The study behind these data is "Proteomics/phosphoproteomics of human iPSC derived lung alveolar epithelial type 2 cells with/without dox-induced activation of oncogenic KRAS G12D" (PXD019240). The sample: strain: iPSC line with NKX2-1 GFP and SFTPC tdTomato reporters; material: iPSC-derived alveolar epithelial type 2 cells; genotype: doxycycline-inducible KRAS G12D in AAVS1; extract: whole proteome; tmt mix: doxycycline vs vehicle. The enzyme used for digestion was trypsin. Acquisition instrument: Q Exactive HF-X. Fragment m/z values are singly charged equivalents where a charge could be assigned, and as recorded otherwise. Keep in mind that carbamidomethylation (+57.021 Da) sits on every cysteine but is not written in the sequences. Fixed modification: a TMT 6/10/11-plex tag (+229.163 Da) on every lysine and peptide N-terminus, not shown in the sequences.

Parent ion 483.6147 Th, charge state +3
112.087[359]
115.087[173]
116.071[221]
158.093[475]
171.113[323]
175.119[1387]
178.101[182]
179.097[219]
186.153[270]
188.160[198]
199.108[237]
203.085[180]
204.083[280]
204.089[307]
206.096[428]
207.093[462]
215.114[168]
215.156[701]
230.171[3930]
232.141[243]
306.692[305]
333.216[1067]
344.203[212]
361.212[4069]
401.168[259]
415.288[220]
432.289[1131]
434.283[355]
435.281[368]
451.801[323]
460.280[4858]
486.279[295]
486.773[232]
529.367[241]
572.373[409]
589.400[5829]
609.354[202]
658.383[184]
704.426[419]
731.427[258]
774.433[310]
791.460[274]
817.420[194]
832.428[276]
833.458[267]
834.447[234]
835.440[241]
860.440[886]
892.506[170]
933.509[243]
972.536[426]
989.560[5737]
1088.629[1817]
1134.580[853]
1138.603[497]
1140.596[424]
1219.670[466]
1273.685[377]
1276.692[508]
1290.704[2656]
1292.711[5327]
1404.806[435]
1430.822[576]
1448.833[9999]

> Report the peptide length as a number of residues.
Peptide length = 9 residues.

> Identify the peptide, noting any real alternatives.
MVPTSDKGR - 99%

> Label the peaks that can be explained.
1448.83 p, 589.40 y3, 989.56 y7, 460.28 b2, 361.21 b1, 230.17 tag ion, 1088.63 y8, 175.12 y1, 432.29 a2, 333.22 a1, 860.44 b6, 158.09 y1-NH3, 972.54 y7-NH3, 704.43 y4, 572.37 y3-NH3, 112.09 imm R-NH3, 171.11 internal PT-CO, 774.43 y5-NH3, 486.28 y7-H2O^2+, 791.46 y5, 401.17 internal PTSD, 232.14 y2, 199.11 internal PT, 486.77 y7-NH3^2+, 415.29 internal KG, 344.20 y4-NH3^2+, 609.35 b7^2+, 658.38 b4, 892.51 y6, 215.11 y2-NH3

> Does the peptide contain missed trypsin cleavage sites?
1 left uncut: after K7.